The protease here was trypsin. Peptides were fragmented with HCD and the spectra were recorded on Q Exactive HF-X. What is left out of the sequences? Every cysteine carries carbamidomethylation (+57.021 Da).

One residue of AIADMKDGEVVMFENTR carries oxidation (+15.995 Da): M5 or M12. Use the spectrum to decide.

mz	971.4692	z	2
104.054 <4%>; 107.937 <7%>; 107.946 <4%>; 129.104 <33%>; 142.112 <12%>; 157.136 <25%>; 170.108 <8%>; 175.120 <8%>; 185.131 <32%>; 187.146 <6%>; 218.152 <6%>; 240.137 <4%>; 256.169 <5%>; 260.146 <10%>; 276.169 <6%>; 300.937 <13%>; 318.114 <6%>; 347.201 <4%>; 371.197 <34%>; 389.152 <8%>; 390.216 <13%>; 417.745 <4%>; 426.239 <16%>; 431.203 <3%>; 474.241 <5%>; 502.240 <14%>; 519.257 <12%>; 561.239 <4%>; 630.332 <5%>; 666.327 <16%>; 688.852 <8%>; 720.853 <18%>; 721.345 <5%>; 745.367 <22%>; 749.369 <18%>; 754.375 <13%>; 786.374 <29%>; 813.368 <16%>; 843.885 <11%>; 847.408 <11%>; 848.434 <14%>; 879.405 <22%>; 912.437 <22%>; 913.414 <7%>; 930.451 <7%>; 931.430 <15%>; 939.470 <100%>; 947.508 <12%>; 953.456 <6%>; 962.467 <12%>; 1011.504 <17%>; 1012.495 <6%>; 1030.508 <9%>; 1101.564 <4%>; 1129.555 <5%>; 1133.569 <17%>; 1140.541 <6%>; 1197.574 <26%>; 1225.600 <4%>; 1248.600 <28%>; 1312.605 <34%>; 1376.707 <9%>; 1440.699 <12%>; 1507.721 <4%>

b7 at 745.367, y10 at 1197.574 and y11 at 1312.605 will fit M12 but will not fit M5. M12 carries the modification: AIADMKDGEVVM[+15.9949]FENTR.

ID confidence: 0.99
Peak assignments:
Imm-M 104.054
a2 157.136
y1 175.120
b2 185.131
b3 256.169
int(MK) 260.146
y2 276.169
int(ADM) 318.114
b4 371.197
y3 390.216
int(IADM) 431.203
a5 474.241
b5 502.240
y4 519.257
b6 630.332
y5 666.327
y12-64^2+ 688.852
y12^2+ 720.853
b7 745.367
y6-64 749.369
y13-64^2+ 754.375
y13^2+ 786.374
y6 813.368
y14^2+ 843.885
y15-64^2+ 847.408
y7-64 848.434
y15^2+ 879.405
y7 912.437
b9-18 913.414
b9 931.430
prec-64^2+ 939.470
y8-64 947.508
prec-18^2+ 962.467
y8 1011.504
b10-18 1012.495
b10 1030.508
b11 1129.555
y10-64 1133.569
y9 1140.541
y10 1197.574
y11-64 1248.600
y11 1312.605
y12-64 1376.707
y12 1440.699